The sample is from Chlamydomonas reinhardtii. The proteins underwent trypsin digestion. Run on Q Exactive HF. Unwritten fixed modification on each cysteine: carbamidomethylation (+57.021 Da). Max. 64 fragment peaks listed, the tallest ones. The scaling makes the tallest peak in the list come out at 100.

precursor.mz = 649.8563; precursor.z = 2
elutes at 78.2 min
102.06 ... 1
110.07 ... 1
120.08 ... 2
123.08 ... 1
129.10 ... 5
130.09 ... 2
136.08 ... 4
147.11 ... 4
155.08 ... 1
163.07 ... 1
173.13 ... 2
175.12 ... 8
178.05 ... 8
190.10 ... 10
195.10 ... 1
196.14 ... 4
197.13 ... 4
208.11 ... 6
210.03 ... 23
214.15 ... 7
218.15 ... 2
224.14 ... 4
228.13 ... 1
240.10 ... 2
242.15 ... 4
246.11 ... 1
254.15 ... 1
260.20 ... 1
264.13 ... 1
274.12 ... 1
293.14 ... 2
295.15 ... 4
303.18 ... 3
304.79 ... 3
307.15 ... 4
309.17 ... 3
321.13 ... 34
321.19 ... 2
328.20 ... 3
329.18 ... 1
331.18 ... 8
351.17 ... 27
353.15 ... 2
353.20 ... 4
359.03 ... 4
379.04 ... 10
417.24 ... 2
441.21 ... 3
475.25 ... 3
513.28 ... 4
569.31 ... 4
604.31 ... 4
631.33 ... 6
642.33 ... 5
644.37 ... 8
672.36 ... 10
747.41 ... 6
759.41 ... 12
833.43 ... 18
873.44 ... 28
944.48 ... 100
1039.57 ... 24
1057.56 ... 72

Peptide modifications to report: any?
No, there is none to report.

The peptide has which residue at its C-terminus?
Arginine [R].

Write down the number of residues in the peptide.
Residues: 11.

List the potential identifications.
QLIANDNLLER, near certain

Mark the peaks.
175.12 is y1; 417.24 is y3; 644.37 is y5; 759.41 is y6; 873.44 is y7; 944.48 is y8; 1057.56 is y9; 242.15 is b2; 224.14 is b2-H2O; 214.15 is a2; 228.13 is int(NL); 102.06 is imm(E)

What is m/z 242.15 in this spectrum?
mz=242.15; ion=b2; description=the first 2 residues (QL), charge 1+